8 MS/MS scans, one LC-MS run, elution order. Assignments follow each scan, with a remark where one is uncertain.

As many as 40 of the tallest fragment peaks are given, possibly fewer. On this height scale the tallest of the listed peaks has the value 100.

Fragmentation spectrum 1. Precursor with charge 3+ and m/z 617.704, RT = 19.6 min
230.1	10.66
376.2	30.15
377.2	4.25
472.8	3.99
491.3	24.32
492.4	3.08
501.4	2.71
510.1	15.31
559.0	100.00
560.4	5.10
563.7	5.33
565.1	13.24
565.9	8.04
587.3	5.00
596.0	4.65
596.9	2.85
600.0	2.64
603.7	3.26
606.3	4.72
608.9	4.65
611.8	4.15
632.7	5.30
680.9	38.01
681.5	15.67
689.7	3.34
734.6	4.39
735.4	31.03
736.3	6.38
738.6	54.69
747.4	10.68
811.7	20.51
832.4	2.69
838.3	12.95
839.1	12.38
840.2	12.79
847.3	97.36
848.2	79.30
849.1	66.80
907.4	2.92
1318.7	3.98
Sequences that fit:
- (tmt)-K(tmt)K(tmt)GDEDDK(tmt): firm, 99%
Theoretical neutral mass: 1850.0921 Da | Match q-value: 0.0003 | Source protein: Proteasome activator complex subunit 1 (Psme1, P97371) | Measured neutral mass: 1850.090 Da | Residues the ladder does not order: none
What each peak is: 376.2 y1 | 491.3 y2 | 606.3 y3 | 735.4 y4 | 907.4 y6 | 632.7 y7^2+ | 587.3 b1 | 472.8 b2^2+ | 501.4 b3^2+ | 559.0 b4^2+ | 680.9 b6^2+ | 738.6 b7^2+ | 832.4 y5-18 | 611.8 parent-18^3+ | 377.2 y1 isotope | 492.4 y2 isotope | 736.3 y4 isotope

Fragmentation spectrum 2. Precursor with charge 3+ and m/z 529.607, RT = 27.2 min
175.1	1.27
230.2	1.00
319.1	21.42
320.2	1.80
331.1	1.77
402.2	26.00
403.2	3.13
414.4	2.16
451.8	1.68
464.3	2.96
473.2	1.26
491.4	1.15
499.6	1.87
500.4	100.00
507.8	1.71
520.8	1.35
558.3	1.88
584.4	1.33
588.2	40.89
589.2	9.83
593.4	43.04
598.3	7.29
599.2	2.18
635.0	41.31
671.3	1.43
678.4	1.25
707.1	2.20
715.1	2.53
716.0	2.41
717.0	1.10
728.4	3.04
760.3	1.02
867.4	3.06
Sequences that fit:
- (tmt)-GDVGIRGDPGDSGR: firm, 99%
Theoretical neutral mass: 1585.8011 Da | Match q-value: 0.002 | Source protein: Collagen alpha-3(VI) chain (Col6a3, E9PWQ3) | Measured neutral mass: 1585.799 Da | Residues the ladder does not order: G1-D2, V3-G4, I5-R6, G7-D8, P9-D11, S12-G13
What each peak is: 319.1 y3 | 588.2 y6 | 760.3 y8 | 593.4 y12^2+ | 402.2 b2 | 558.3 b4 | 414.4 b6^2+ | 500.4 b8^2+ | 635.0 b11^2+ | 707.1 b13^2+ | 867.4 b7-17 | 403.2 b2 isotope | 589.2 y6 isotope

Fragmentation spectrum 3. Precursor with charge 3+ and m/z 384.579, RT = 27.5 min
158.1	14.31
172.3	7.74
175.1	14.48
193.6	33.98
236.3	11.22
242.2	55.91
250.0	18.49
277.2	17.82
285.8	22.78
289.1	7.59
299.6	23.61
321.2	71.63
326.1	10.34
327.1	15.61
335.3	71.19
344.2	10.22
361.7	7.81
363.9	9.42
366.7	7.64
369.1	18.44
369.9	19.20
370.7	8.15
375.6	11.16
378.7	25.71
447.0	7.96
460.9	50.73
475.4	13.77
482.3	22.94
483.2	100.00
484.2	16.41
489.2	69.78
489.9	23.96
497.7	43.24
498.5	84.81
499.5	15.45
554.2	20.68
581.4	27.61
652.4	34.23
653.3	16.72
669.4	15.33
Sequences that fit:
- (tmt)-RIVAPPGGR: firm, 99%
Theoretical neutral mass: 1150.7138 Da | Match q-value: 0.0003 | Measured neutral mass: 1150.715 Da | Residues the ladder does not order: R1-I2
What each peak is: 175.1 y1 | 289.1 y3 | 483.2 y5 | 242.2 y5^2+ | 554.2 y6 | 327.1 y7^2+ | 299.6 b3^2+ | 669.4 b4 | 335.3 b4^2+ | 460.9 b7^2+ | 489.2 b8^2+ | 158.1 y1-17 | 482.3 b2-17 | 581.4 b3-17 | 193.6 y4^2+ or b1^2+ | 378.7 parent-18^3+ | 484.2 y5 isotope

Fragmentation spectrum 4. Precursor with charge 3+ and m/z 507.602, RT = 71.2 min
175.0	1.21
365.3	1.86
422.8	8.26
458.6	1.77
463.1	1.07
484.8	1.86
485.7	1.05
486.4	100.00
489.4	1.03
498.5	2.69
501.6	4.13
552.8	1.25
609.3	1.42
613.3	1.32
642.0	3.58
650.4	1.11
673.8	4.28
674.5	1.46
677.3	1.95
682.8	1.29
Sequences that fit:
- (tmt)-DRVEDLM(ox)LER: good, 90%
Theoretical neutral mass: 1519.7867 Da | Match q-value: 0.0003 | Source protein: Laminin subunit beta-1 (Lamb1, P02469) | Measured neutral mass: 1519.784 Da | Residues the ladder does not order: D1-D5, L6-E9
What each peak is: 422.8 b5^2+ | 673.8 b9^2+

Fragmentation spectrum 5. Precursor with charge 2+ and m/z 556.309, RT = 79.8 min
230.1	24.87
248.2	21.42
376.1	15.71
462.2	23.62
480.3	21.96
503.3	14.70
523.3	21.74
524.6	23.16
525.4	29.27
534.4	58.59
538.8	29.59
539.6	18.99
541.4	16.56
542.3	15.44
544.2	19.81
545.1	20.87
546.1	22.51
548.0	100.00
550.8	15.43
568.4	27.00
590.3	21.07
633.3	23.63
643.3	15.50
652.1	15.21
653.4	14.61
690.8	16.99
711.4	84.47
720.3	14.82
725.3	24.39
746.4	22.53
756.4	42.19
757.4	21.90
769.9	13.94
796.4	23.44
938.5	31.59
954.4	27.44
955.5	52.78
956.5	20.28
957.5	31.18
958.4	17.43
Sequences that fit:
- (tmt)-SYPFVNR: tentative, 40%
- something unlisted: tentative, 60%
Measured neutral mass: 1110.603 Da
What each peak is: 480.3 b2 | 462.2 b2-18

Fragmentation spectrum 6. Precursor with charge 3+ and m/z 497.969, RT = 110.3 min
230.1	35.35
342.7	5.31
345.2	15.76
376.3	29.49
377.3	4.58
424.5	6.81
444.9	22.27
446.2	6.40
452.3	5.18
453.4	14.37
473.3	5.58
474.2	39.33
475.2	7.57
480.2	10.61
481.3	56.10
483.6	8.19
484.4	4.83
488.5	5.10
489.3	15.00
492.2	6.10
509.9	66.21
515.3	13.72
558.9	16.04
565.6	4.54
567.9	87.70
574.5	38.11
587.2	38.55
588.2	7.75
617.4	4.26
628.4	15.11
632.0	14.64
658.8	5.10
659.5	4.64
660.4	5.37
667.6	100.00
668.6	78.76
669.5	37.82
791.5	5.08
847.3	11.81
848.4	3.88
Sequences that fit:
- (tmt)-DEIPYLRK(tmt): firm, 99%
Theoretical neutral mass: 1490.8863 Da | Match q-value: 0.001 | Source protein: Cytosol aminopeptidase (Lap3, Q9CPY7) | Measured neutral mass: 1490.885 Da | Residues the ladder does not order: L6-R7
What each peak is: 376.3 y1 | 453.4 y5^2+ | 509.9 y6^2+ | 574.5 y7^2+ | 345.2 b1 | 474.2 b2 | 587.2 b3 | 342.7 b4^2+ | 847.3 b5 | 558.9 b7^2+ | 515.3 y2-17 | 628.4 y3-17 | 791.5 y4-17 | 446.2 a2 | 377.3 y1 isotope | 475.2 b2 isotope | 588.2 b3 isotope | 848.4 b5 isotope

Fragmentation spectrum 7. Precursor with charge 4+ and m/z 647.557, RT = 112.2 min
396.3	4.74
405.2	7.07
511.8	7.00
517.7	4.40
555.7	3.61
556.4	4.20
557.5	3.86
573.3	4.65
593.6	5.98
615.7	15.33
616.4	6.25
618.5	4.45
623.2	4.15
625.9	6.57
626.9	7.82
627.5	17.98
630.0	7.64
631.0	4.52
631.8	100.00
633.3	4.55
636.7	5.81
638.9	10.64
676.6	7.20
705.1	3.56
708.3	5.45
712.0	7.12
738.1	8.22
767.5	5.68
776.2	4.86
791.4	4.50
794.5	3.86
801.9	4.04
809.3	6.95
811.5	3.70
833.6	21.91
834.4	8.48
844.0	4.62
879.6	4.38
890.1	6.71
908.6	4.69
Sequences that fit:
- (tmt)-ESM(ox)DTIDQATHLVEQAHNM(ox)R: firm, 99%
Theoretical neutral mass: 2586.2005 Da | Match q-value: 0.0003 | Source protein: Laminin subunit alpha-4 (Lama4, P97927) | Measured neutral mass: 2586.199 Da | Residues the ladder does not order: E1-D4, D7-T10, Q15-A16, H17-R20
What each peak is: 573.3 y4 | 625.9 y10^2+ | 833.6 y14^2+ | 890.1 y15^2+ | 627.5 y16^3+ | 708.3 b4 | 809.3 b5 | 738.1 b11^2+ | 794.5 b12^2+ | 844.0 b13^2+ | 908.6 b14^2+

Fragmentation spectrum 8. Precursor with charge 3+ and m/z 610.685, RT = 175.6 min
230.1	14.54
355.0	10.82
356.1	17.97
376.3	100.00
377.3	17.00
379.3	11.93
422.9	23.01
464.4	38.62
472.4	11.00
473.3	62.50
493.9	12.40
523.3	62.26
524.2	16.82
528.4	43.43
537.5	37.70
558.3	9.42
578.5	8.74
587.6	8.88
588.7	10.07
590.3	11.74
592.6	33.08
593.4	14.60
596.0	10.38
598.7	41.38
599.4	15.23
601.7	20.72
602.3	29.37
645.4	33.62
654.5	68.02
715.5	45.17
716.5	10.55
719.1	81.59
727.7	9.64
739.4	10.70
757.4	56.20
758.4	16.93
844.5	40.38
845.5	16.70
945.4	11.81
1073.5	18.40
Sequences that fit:
- (tmt)-TTGIIETQFSFK(tmt): firm, 99%
Theoretical neutral mass: 1829.0340 Da | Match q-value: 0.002 | Measured neutral mass: 1829.033 Da | Residues the ladder does not order: T1-I4, F9-S10
What each peak is: 376.3 y1 | 523.3 y2 | 757.4 y4 | 379.3 y4^2+ | 493.9 y6^2+ | 558.3 y7^2+ | 602.3 b4 | 715.5 b5 | 844.5 b6 | 422.9 b6^2+ | 945.4 b7 | 473.3 b7^2+ | 1073.5 b8 | 537.5 b8^2+ | 654.5 b10^2+ | 739.4 y4-18 | 464.4 b7-18^2+ | 528.4 b8-18^2+ | 645.4 b10-18^2+ | 719.1 b11-18^2+ | 377.3 y1 isotope | 524.2 y2 isotope | 716.5 b5 isotope | 758.4 y4 isotope | 845.5 b6 isotope

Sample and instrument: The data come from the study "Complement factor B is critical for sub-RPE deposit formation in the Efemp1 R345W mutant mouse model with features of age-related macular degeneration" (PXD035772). Organism: Mus musculus. The proteins underwent trypsin digestion. Instrument used: Orbitrap Fusion Lumos. Fragmentation used: CID. Expect fragment mass errors of up to 0.5 m/z.